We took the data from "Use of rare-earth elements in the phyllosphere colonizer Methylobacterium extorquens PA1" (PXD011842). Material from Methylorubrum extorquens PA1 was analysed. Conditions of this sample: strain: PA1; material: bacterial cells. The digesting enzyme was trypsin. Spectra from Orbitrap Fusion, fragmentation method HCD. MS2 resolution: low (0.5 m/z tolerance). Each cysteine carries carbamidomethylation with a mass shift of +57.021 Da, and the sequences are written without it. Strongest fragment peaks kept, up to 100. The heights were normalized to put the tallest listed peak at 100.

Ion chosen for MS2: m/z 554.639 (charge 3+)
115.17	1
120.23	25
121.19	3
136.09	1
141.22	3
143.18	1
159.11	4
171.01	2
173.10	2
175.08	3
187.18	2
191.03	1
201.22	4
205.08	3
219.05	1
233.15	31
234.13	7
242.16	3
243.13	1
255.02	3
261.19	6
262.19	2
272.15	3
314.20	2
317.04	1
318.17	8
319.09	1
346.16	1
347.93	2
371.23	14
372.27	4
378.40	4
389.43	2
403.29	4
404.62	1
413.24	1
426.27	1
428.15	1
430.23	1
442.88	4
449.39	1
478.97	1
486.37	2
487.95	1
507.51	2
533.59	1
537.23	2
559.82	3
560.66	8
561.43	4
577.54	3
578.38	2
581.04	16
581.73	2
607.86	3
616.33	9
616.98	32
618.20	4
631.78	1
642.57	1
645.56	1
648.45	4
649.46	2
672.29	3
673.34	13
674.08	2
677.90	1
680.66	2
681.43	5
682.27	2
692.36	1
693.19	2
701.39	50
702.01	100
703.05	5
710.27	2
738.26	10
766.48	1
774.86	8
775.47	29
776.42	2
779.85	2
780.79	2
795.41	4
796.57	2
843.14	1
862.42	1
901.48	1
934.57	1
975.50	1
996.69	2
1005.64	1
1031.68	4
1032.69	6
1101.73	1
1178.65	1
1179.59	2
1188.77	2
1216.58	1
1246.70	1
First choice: LFGLAFEELRDVPR
Conf.: 0.99
Formula: C77H120N20O21
Calculated monoisotopic mass: 1660.8937 Da
Intensity explained: 39%
Cleavages seen: 11 of 13
Observed mass: 1660.895 Da
Annotation:
120.23  immonium F
175.08  y1
233.15  a2
261.19  b2
272.15  y2
318.17  b3
371.23  y3
372.27  y3 isotope
378.40  y6 2+
403.29  a4
442.88  y7 2+
507.51  y8 2+
581.04  y9 2+
616.33  y10 2+
673.34  y11 2+
701.39  y12 2+
738.26  y6-NH3
774.86  y13 2+